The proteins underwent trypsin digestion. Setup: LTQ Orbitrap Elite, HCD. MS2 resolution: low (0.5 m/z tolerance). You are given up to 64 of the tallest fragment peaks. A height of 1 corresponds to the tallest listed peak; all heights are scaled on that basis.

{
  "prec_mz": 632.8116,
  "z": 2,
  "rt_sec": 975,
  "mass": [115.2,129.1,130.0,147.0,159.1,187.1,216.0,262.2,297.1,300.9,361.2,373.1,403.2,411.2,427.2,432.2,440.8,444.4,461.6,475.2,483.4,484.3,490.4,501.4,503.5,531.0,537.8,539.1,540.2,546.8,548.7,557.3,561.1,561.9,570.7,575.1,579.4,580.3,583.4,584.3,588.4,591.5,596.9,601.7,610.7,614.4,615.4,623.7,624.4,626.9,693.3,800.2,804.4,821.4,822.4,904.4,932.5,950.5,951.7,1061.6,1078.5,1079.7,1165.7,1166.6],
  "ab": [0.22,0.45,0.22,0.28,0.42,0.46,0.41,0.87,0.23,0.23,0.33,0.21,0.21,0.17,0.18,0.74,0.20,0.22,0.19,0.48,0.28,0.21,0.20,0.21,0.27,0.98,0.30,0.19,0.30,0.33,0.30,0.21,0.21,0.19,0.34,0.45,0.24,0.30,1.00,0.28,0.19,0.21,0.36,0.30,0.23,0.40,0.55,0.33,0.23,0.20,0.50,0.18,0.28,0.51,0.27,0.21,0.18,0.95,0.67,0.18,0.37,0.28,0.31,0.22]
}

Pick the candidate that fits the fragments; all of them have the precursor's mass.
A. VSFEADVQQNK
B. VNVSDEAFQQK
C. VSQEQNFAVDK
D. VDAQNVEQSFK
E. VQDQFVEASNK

VSQEQNFAVDK, option C.

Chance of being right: 99%
Peaks accounted for: 129.1: y1-H2O, 147.0: y1, 159.1: a2, 187.1: b2, 262.2: y2, 297.1: b3-H2O, 361.2: y3, 411.2: y7++, 427.2: b4-NH3, 432.2: y4, 579.4: y5, 583.4: y10++, 623.7: parent-H2O++, 693.3: y6, 804.4: y7-NH3, 821.4: y7, 822.4: y7 M+1, 904.4: b8, 950.5: y8, 951.7: y8 M+1, 1078.5: y9, 1165.7: y10, 1166.6: y10 M+1